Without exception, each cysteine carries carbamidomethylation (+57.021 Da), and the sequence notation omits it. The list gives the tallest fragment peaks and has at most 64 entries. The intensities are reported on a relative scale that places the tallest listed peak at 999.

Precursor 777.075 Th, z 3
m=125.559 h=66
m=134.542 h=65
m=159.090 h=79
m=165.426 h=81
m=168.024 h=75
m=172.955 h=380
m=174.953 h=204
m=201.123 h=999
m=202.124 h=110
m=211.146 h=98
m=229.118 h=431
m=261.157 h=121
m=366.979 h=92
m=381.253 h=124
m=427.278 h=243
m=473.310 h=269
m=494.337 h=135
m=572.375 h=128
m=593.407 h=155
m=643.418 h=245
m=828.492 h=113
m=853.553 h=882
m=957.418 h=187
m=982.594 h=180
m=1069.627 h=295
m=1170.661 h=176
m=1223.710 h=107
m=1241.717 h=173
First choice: DILDTDGSSALATSEPLAVLVNK
Probability correct: 0.90
Modified residues: none | Calculated mass: 2328.2060 Da | Matched intensity: 80% | Bond coverage: 10 of 22 | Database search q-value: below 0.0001 | Species: Pisum sativum | Measured neutral mass: 2328.203 Da | Order taken from the database: D1-I2, L3-L11, P16-L17, L20-V21, N22-K23
Peaks accounted for: 201.123: a(2)+, 853.553: y(8)+, 229.118: b(2)+, 1069.627: y(10)+, 473.310: y(4)+, 643.418: y(6)+, 427.278: y(8)++, 957.418: b(10)-H2O+, 982.594: y(9)+, 1170.661: y(11)+, 1241.717: y(12)+, 593.407: int(PLAVLV), 494.337: int(PLAVL), 572.375: y(5)+, 381.253: int(PLAV), 261.157: y(2)+, 1223.710: y(12)-H2O+, 211.146: int(PL)

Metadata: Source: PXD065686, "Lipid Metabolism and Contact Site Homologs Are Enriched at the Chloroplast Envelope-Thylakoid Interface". The sample comes from Lathyrus oleraceus. Recorded for this sample: material: chloroplast membrane fraction; extract: sucrose gradient membrane fraction, in-gel tryptic digest. Proteolytic enzyme: trypsin. Instrument used: Orbitrap Eclipse.